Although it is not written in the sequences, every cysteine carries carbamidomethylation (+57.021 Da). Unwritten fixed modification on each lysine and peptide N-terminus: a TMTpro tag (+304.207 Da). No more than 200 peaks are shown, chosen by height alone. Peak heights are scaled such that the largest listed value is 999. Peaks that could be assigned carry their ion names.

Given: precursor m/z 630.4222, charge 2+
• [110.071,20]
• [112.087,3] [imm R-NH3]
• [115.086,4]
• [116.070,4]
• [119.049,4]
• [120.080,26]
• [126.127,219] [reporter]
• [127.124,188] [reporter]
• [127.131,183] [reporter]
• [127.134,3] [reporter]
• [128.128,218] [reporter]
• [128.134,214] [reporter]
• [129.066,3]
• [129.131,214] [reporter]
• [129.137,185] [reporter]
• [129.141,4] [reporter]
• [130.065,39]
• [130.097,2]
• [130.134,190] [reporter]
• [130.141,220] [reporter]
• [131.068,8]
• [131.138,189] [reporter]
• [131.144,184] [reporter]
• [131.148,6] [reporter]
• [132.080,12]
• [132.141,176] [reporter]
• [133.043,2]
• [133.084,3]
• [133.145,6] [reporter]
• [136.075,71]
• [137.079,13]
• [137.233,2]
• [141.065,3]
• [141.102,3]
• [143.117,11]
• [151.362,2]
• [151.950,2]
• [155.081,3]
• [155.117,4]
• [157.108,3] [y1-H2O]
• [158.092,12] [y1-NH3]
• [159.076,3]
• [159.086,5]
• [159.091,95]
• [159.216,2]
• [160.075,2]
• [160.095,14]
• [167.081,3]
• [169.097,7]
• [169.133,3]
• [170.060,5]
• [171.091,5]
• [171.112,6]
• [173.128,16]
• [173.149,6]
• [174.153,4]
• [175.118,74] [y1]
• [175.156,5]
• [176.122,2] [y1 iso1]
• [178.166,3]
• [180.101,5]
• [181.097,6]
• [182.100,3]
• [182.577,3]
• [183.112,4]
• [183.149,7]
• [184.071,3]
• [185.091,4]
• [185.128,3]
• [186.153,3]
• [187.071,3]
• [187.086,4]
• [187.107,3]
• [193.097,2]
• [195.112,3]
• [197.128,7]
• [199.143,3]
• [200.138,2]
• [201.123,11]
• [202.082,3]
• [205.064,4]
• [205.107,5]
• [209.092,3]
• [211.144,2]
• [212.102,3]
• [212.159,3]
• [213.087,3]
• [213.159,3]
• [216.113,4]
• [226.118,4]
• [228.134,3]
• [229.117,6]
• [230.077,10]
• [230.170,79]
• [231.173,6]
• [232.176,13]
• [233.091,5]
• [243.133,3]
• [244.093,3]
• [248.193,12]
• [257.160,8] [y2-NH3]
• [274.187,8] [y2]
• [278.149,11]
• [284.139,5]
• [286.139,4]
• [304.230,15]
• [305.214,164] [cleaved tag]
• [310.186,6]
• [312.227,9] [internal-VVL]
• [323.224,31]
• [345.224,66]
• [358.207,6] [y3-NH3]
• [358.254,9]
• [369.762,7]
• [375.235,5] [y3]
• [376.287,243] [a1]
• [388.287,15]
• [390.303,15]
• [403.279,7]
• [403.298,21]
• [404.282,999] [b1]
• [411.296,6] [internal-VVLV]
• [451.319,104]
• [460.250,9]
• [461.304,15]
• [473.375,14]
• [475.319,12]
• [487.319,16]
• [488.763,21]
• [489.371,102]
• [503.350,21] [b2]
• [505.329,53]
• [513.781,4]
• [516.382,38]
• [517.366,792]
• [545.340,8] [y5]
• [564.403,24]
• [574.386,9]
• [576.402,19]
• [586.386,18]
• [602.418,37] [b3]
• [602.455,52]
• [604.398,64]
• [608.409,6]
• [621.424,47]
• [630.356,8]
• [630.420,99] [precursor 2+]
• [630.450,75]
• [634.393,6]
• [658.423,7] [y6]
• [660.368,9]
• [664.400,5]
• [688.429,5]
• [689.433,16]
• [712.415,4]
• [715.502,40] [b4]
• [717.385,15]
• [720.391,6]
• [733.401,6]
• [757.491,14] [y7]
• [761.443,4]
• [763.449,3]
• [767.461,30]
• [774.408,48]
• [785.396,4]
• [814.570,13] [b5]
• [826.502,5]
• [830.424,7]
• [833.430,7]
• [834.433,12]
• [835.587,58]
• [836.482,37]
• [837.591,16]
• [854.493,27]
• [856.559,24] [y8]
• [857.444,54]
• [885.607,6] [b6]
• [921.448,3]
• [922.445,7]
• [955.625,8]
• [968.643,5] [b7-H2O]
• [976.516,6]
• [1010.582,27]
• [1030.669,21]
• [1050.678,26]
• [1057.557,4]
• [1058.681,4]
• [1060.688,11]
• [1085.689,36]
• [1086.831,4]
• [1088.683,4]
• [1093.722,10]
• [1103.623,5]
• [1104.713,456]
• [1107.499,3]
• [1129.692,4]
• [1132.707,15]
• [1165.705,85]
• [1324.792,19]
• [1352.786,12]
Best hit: VVVLVATVR 0.98
Modified residues: only the fixed ones; Molecular formula: C52[13C]7H107N13[15N]2O14; Error: +0.1 ppm; Bonds covered: 8 of 8; Measured neutral mass: 1258.830 Da; Peptide ends: one end was not made by the enzyme

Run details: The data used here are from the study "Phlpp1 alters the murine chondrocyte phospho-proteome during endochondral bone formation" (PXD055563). Taxon: Mus musculus. The peptides come from proteins digested with trypsin. The instrument in this experiment was Orbitrap Fusion Lumos.